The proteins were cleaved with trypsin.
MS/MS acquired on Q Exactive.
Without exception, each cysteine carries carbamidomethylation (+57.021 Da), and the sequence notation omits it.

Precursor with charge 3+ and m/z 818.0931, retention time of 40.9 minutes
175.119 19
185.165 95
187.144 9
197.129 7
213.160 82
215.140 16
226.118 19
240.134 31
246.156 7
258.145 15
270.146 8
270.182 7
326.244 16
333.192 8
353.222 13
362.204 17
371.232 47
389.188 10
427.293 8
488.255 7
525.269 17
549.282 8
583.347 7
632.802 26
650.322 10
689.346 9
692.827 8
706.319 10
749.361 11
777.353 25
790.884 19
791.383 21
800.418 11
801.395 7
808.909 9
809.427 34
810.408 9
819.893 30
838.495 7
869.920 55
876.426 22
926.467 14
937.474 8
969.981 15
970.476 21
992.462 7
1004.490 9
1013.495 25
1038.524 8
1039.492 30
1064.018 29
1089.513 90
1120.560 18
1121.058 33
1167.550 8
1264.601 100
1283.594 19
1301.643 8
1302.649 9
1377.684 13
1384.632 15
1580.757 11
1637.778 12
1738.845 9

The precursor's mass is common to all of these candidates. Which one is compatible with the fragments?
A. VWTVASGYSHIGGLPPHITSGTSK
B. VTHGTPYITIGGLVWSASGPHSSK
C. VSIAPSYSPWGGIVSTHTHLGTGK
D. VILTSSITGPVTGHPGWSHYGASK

Choose D, VILTSSITGPVTGHPGWSHYGASK.

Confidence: 99%
Peak labels:
362.204	y4
525.269	y5
749.361	y7
992.462	y9
1089.513	y10
1283.594	y12
1384.632	y13
692.827	y13++
1580.757	y15
790.884	y15++
1637.778	y16
1738.845	y17
869.920	y17++
926.467	y18++
969.981	y19++
1013.495	y20++
1064.018	y21++
1120.560	y22++
213.160	b2
326.244	b3
427.293	b4
1004.490	y20-H2O++
583.347	b6-H2O
185.165	a2
187.144	internal LT-CO
197.129	internal PV
215.140	internal LT
791.383	y15++ isotope
970.476	y19++ isotope
1121.058	y22++ isotope
Probably co-isolated: EKLPQYVAAMEEAR, 2+, precursor 817.91. Ions: y1 175.119, y2 246.156, b2 258.145, b3 371.232, y6 706.319, y7 777.353, y8 876.426, y9 1039.492, y10 1167.550, y11 1264.601, y12 1377.684